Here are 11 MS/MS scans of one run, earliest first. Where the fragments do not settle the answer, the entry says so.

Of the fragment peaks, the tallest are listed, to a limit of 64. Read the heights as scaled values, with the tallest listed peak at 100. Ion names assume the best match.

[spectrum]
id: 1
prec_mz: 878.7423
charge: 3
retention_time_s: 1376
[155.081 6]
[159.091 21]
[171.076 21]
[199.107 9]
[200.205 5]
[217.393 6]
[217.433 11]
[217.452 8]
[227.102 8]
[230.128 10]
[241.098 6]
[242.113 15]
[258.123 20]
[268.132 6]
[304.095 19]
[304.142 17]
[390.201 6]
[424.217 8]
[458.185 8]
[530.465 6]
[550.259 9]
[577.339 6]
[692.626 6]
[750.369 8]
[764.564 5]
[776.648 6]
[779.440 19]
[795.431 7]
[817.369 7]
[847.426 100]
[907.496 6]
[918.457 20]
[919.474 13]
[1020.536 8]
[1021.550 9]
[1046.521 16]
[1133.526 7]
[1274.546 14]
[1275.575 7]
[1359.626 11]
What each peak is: 159.091 imm. W, 199.107 internal PT, 227.102 internal PE, 230.128 a2, 258.123 b2, 424.217 y8^2+, 458.185 internal PSASD, 550.259 y5, 750.369 y7, 817.369 b8, 847.426 y8, 918.457 y9, 1046.521 y11, 1274.546 b13, 1359.626 y14
Interpretation: WASEASGKPSASDPESGAAPTVNSSSR with an M+1 precursor
Assignment confidence: 90%
Alternative assignments: none found
Matched intensity: 54% | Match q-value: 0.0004 | Protein match: Transport and Golgi organization protein 1 homolog (MIA3, Q0VC16)

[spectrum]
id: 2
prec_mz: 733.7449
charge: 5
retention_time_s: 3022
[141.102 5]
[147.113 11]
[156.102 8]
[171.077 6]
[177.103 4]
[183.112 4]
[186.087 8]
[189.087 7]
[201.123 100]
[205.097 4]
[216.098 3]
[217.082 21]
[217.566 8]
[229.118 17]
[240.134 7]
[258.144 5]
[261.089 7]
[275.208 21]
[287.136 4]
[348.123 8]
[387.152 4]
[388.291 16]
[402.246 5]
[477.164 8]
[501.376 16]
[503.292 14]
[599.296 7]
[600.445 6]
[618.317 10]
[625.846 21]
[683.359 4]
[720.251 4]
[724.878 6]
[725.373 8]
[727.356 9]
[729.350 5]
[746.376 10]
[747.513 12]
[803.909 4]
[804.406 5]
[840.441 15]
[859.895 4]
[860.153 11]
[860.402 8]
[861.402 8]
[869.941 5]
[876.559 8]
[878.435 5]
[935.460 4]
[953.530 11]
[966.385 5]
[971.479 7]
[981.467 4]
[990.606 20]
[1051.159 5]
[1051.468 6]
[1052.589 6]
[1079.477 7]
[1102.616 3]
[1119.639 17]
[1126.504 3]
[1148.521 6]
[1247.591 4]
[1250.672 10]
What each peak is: 201.123 a2, 229.118 b2, 402.246 y3, 503.292 y4, 618.317 y5, 729.350 y6-NH3, 746.376 y6, 861.402 y7
Interpretation: DIAN(deam)TPHELYRNNYATMRPDSTEIDQDTINR
Assignment confidence: 20%
Alternative assignments: DIANTPHELYRN(deam)NYATMRPDSTEIDQDTINR [20%]; DIANTPHELYRNN(deam)YATMRPDSTEIDQDTINR [15%]; other [45%]

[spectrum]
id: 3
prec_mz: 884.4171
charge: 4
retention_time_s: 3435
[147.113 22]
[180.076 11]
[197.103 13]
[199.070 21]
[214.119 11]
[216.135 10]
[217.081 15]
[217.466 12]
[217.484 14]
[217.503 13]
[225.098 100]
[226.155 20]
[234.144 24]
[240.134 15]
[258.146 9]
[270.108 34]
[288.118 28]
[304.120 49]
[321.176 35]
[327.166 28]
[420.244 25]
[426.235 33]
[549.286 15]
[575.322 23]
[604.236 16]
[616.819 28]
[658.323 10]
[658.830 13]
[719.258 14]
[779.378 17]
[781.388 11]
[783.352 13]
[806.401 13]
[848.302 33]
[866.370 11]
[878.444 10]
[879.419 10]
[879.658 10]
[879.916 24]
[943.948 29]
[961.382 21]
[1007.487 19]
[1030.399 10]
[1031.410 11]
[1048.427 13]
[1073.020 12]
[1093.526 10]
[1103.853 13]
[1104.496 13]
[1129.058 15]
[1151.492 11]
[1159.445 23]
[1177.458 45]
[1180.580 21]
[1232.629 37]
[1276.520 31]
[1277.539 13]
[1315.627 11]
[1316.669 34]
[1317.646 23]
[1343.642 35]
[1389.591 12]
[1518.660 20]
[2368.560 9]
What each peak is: 147.113 y1, 197.103 a2, 199.070 internal SE-H2O, 216.135 y2-H2O, 217.081 internal SE, 225.098 b2, 226.155 internal KP, 234.144 y2, 240.134 internal EK-H2O, 258.146 internal EK, 321.176 y3, 420.244 y4, 426.235 internal AEPK, 549.286 y5, 604.236 b5, 616.819 y11^2+, 719.258 b6, 779.378 y7, 848.302 b7, 878.444 y8, 879.419 precursor-H2O^4+, 879.658 precursor-NH3^4+, 879.916 precursor-NH3^4+ isotope, 943.948 y17^2+, 961.382 b8, 1007.487 y9, 1030.399 b9-H2O, 1031.410 b9-H2O isotope, 1048.427 b9, 1129.058 y20^2+, 1159.445 b10-H2O, 1177.458 b10, 1232.629 y11, 1276.520 b11, 1518.660 b13
Interpretation: HSSYEDELSEVLEKPNDQAEPKEVTEEVSSK with an M+2 precursor
Assignment confidence: 99%
Alternative assignments: none found
Matched intensity: 61% | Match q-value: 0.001

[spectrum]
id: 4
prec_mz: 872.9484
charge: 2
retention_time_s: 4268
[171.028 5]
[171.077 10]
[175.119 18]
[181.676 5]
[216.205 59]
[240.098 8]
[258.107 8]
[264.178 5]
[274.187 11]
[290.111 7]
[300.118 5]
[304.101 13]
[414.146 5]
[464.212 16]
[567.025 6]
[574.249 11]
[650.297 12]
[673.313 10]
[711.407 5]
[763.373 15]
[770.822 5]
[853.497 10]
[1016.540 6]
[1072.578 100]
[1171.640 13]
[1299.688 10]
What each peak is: 171.077 b2-H2O, 175.119 y1, 240.098 internal EQ-H2O, 258.107 internal EQ, 300.118 b3-H2O, 464.212 y4, 574.249 b5, 650.297 y5, 673.313 b6, 763.373 y6, 1072.578 y9, 1171.640 y10, 1299.688 y11
Interpretation: TSEQQVPLVLWSSDR
Assignment confidence: 99%
Alternative assignments: none found
Mass error: +1.8 ppm | Matched intensity: 62% | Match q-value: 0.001 | Protein match: V-type proton ATPase subunit S1 (ATP6AP1, P40682) | Cleavage: one end was not made by the enzyme

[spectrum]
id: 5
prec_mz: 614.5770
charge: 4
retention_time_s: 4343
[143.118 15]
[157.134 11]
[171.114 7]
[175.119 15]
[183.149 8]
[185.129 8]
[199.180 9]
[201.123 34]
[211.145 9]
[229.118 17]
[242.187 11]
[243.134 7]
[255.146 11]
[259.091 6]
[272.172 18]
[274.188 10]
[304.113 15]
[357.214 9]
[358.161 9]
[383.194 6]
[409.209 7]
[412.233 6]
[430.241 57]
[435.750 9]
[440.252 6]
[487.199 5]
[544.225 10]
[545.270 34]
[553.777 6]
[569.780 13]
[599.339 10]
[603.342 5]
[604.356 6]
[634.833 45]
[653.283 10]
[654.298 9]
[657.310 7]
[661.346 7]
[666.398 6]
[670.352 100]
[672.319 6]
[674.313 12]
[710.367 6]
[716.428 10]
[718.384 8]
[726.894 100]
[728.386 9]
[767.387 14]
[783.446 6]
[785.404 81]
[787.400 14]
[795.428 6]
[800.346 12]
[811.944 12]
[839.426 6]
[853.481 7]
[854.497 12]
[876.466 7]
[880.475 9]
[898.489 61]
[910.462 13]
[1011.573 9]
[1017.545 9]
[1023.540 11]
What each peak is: -
Interpretation: unidentified

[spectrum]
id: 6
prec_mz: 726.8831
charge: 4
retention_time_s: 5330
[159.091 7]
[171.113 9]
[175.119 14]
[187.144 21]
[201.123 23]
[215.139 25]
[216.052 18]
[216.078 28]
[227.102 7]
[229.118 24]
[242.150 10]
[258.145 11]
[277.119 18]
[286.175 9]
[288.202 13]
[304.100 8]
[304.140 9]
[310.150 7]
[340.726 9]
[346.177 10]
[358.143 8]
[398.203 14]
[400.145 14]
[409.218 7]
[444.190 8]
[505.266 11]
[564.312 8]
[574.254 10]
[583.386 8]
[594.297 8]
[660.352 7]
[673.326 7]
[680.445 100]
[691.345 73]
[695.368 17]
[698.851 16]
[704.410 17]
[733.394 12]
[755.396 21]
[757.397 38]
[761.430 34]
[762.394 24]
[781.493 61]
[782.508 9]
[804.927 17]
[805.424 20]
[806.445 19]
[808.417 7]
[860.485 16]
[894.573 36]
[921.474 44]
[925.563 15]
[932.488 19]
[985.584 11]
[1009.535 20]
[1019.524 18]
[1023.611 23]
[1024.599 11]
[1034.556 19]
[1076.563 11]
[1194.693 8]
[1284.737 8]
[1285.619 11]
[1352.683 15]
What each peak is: 310.150 b3, 346.177 y6^2+, 594.297 y5, 673.326 y6-H2O, 691.345 y6, 698.851 b13^2+, 755.396 b14^2+, 762.394 y7, 804.927 b15^2+, 805.424 b15^2+ isotope, 932.488 y9, 1019.524 y10
Interpretation: TAHISGLRPSNDFIVYLSGLAPSMQTK with an M+1 precursor
Assignment confidence: 90%
Alternative assignments: none found
Matched intensity: 21% | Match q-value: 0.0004 | Protein match: Tenascin (TNC, F1MRZ6)

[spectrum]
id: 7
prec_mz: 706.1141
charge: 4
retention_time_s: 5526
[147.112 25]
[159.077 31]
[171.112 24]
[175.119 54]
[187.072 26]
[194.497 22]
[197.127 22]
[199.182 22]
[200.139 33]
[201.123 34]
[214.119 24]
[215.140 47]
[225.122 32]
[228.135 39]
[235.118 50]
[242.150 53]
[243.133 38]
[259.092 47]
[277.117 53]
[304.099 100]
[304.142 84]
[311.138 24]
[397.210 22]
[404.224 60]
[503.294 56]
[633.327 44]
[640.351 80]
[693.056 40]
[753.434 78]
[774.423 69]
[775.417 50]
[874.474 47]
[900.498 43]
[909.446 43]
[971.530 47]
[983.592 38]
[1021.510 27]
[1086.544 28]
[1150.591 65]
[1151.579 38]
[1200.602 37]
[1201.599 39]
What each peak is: 175.119 y1, 214.119 y5^3+, 225.122 b2-NH3, 242.150 b2, 404.224 y3, 503.294 y4, 640.351 y5, 753.434 y6, 775.417 b7, 874.474 b8, 900.498 y7, 971.530 y8, 1150.591 b10, 1200.602 y10, 1201.599 y10 isotope
Interpretation: IQPHIGEVFELEEVNDAFLHVTQR with an M+1 precursor
Assignment confidence: 99%
Alternative assignments: none found
Matched intensity: 42% | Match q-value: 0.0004

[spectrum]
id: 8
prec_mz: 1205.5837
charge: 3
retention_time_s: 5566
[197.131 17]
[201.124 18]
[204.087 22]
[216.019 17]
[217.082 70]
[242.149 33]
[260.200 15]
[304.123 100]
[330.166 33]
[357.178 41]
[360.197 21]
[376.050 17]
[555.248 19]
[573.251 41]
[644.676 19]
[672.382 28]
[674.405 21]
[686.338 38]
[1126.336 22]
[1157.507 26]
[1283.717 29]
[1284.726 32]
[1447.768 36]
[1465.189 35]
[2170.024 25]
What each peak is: 217.082 b2, 242.149 internal IAG, 330.166 b3, 357.178 internal LQD, 360.197 y3, 555.248 b5-H2O, 573.251 b5, 672.382 y6, 686.338 b6
Interpretation: SELQDIEAQQVSEAESAREQLQDLQDQIAGQR with an M+2 precursor
Assignment confidence: 55%
Alternative assignments: other [45%]

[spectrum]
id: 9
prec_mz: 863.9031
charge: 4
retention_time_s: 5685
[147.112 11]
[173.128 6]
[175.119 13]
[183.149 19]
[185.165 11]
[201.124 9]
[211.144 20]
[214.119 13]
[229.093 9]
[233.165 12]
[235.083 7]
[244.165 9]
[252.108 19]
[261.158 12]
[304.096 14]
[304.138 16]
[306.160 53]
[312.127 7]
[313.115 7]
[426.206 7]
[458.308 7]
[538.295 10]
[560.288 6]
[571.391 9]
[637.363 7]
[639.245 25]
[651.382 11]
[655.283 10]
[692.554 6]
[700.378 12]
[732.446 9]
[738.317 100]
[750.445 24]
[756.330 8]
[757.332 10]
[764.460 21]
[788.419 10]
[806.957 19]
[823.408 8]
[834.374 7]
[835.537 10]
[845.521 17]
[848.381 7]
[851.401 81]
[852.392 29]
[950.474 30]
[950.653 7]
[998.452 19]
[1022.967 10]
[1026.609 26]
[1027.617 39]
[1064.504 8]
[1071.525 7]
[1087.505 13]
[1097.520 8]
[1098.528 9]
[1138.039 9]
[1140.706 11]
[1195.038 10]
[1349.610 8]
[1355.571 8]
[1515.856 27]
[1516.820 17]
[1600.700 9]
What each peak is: 173.128 internal SI-CO, 175.119 y1, 201.124 internal SI, 214.119 internal VN, 229.093 internal NN, 235.083 b2-NH3, 252.108 b2, 306.160 y2, 426.206 b9^2+, 639.245 b7, 655.283 y5, 738.317 b8, 756.330 y6, 757.332 y6 isotope, 823.408 a9, 834.374 b9-NH3, 851.401 b9, 852.392 y7-NH3, 950.474 b10, 998.452 y8, 1064.504 b11, 1097.520 y9, 1098.528 y9 isotope, 1349.610 y11
Interpretation: NHSEGGGVIVNNTESILMSYDHVELTFSDMR with an M+1 precursor
Assignment confidence: 85%
Alternative assignments: other [15%]
Matched intensity: 49% | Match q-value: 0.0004 | Protein match: WW domain binding protein 2 (WBP2, E1BGX4)

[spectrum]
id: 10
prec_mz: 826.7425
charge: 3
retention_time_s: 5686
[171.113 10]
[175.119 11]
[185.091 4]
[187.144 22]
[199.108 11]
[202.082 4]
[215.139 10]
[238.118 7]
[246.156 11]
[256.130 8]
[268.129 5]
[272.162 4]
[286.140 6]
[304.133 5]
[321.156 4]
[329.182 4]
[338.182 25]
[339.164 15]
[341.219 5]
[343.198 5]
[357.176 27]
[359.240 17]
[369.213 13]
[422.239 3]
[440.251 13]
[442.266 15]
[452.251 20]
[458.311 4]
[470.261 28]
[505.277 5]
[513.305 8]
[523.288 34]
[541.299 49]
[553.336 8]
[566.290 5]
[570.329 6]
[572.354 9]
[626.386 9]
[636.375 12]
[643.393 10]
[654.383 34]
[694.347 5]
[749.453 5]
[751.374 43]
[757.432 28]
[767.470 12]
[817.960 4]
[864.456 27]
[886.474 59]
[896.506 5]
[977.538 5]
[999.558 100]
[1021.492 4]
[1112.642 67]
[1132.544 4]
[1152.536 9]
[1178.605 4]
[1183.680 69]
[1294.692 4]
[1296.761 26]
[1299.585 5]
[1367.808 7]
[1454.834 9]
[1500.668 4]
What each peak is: 175.119 y1, 187.144 a2, 215.139 b2, 321.156 y2-NH3, 338.182 y2, 339.164 y5-NH3^2+, 566.290 y4, 694.347 y5, 751.374 y6, 864.456 y7, 977.538 y8, 1021.492 b9, 1152.536 b10, 1178.605 y10, 1299.585 b11, 1500.668 b13
Interpretation: TLTSFERDAMFSNLIGQLDYR with an M+1 precursor
Assignment confidence: 99%
Alternative assignments: none found
Matched intensity: 20% | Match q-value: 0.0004

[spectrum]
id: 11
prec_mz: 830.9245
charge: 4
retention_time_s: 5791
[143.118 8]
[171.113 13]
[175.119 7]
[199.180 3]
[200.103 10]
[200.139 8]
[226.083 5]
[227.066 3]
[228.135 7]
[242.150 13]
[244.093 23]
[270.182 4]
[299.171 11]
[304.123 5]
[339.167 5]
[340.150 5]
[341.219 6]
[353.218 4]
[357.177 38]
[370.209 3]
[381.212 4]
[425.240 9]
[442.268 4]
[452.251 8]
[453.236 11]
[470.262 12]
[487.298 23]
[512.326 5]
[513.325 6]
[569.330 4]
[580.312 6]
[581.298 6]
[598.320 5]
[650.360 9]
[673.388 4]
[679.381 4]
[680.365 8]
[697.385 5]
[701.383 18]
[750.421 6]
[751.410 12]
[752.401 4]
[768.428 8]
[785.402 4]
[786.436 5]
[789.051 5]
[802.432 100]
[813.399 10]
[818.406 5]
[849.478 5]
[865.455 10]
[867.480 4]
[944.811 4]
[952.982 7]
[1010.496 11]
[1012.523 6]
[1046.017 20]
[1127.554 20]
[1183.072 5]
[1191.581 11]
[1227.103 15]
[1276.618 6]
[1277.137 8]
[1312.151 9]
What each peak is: 143.118 internal VA-CO, 171.113 internal VA, 175.119 y1, 200.103 internal AQ, 200.139 internal QV-CO, 226.083 b2-H2O, 227.066 b2-NH3, 228.135 internal QV, 242.150 internal IQ, 244.093 b2, 270.182 internal VAV, 299.171 internal QVA, 339.167 b3-H2O, 340.150 b3-NH3, 341.219 internal IQV, 357.177 b3, 370.209 internal AVAQ, 442.268 a4, 452.251 b4-H2O, 453.236 b4-NH3, 470.262 b4, 487.298 y4, 580.312 b5-H2O, 581.298 b5-NH3, 598.320 b5, 650.360 y5, 679.381 b6-H2O, 680.365 b6-NH3, 697.385 b6, 750.421 b7-H2O, 751.410 y6, 768.428 b7, 818.406 y20^3+, 849.478 b8-H2O, 865.455 y7, 867.480 b8, 952.982 y15^2+, 1010.496 y16^2+, 1012.523 y8, 1046.017 y17^2+, 1127.554 y18^2+, 1183.072 y19-NH3^2+, 1191.581 y19^2+, 1227.103 y20^2+, 1276.618 y21^2+, 1312.151 y22^2+
Interpretation: QDLIQVAVAQYADTVRPEFYFNTYPSKR with an M+1 precursor
Assignment confidence: 99%
Alternative assignments: none found
Matched intensity: 68% | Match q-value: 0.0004 | Protein match: Collagen alpha-3(VI) chain (COL6A3, E1BB91)

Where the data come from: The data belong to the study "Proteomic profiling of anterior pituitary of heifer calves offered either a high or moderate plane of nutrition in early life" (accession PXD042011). Sample source (organism): Bos taurus. Sample conditions: material: anterior pituitary; time: 21 weeks of age. Digestion enzyme: trypsin. Tandem mass spectra were obtained on Q Exactive HF by means of HCD fragmentation.